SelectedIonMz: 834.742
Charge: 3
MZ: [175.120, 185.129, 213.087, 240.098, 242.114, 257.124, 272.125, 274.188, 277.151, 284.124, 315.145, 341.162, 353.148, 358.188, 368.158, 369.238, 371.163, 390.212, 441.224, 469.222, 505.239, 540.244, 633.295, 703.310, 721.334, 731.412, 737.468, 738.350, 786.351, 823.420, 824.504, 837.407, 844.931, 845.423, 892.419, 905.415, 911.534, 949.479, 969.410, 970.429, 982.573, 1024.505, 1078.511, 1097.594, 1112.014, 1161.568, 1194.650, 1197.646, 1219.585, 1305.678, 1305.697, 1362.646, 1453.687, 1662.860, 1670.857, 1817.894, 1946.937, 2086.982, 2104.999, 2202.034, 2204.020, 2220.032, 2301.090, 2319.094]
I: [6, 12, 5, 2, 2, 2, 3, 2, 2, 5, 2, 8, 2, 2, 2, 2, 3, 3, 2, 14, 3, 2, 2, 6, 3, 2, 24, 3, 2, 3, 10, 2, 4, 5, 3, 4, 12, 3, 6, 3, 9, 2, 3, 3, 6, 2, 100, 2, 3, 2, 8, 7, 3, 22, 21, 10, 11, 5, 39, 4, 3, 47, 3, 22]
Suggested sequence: unidentified
Precursor neutral mass: 2501.204 Da

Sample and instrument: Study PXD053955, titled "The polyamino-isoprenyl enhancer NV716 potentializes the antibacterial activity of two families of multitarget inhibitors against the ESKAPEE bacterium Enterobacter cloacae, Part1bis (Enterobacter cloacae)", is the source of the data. Species: Enterobacter cloacae. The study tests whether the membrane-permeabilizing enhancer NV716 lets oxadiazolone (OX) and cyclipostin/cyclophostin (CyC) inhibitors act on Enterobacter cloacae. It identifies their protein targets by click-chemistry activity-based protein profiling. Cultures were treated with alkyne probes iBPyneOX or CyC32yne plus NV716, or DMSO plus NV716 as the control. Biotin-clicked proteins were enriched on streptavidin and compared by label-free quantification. Experimental condition: strain: ATCC 23355; material: cell lysate; extract: streptavidin enrichment of click-labelled proteins. Cleavage enzyme: trypsin. Recorded on Q Exactive Plus. Fragment peaks have been charge-reduced to 1+ wherever their charge could be determined.